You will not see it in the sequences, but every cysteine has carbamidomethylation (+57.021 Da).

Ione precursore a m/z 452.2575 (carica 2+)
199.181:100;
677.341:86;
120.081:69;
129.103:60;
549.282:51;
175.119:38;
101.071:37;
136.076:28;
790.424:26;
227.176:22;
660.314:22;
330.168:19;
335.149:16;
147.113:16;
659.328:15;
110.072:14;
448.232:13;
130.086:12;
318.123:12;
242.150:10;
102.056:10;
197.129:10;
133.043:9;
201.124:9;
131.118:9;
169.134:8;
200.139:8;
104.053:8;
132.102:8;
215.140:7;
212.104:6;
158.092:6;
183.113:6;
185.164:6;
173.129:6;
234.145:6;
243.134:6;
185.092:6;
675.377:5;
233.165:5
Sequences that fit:
1) ILQTLCR [high, 99%]
Molecular formula: C38H70N12O11S
Mass error: -0.4 ppm
Intensity explained: 62%
Backbone bonds with an ion: 6 of 6
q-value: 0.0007
Observed mass: 902.500 Da
Order not fixed by the main ion series: none
Marked peaks:
immonium Q	101.071
immonium C(cam)	133.043
y1-NH3+	158.092
y1+	175.119
int(TL-H2O)	197.129
a2+	199.181
int(TL)	215.140
b2+	227.176
int(LQ)	242.150
y2-NH3+	318.123
y5-H2O++	330.168
y2+	335.149
y3+	448.232
y4+	549.282
y5-H2O+	659.328
y5-NH3+	660.314
y5+	677.341
y6+	790.424

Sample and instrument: The sample originates from Homo sapiens. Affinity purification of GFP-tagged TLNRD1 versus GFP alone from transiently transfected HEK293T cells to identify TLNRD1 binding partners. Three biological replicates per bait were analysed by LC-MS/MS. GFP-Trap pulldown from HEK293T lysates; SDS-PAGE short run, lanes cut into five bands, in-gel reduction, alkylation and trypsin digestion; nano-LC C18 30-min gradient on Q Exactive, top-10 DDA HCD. Sample conditions: strain: HEK293T; material: cell lysate; genotype: transient expression of GFP-TLNRD1; treatment: GFP-TLNRD1 bait; medium: DMEM with 10% fetal bovine serum; extract: GFP-Trap pulldown. The proteins underwent trypsin digestion. The peptide ions were fragmented by HCD; the mass spectrometer was Orbitrap Fusion Lumos.